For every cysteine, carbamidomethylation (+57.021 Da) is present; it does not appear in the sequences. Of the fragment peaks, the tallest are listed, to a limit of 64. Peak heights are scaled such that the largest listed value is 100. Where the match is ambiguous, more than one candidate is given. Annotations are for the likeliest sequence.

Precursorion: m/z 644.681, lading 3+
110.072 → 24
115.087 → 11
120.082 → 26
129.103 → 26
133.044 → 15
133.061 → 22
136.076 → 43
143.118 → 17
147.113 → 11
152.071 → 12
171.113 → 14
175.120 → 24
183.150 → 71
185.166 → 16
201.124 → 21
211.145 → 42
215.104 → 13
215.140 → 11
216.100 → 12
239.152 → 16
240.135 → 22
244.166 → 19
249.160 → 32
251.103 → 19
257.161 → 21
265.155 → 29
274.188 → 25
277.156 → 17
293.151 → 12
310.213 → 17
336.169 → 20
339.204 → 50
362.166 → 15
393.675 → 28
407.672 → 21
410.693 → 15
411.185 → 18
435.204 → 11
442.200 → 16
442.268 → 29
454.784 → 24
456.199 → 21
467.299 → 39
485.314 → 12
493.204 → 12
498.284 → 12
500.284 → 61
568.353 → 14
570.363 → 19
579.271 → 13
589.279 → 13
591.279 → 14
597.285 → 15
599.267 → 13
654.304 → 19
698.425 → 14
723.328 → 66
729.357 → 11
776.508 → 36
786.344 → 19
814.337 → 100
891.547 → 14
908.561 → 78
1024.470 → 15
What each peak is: 110.07 = H immonium, 133.04 = a1, 133.06 = y1, 215.10 = y2-NH3, 310.21 = int. PLV, 339.20 = int. PLQ, 407.67 = b7++, 411.19 = b3, 442.27 = y4, 454.78 = y8++, 456.20 = b8++, 467.30 = int. PLQK, 570.36 = y5, 579.27 = b5-H2O, 597.29 = b5, 654.30 = b6, 698.43 = y6, 786.34 = a7, 814.34 = b7, 908.56 = y8, 1024.47 = b9
Top candidate: CLHSVGCPLPLQKPLVN
Estimated confidence: very strong, 99%
Modifications: only the fixed ones
Calculated mass: 1931.0121 Da
Intensity explained: 38%
Peptide ends: one end was not made by the enzyme

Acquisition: Source organism: Homo sapiens. Digestion protease: trypsin. The instrument was Q Exactive, and the fragmentation method was HCD.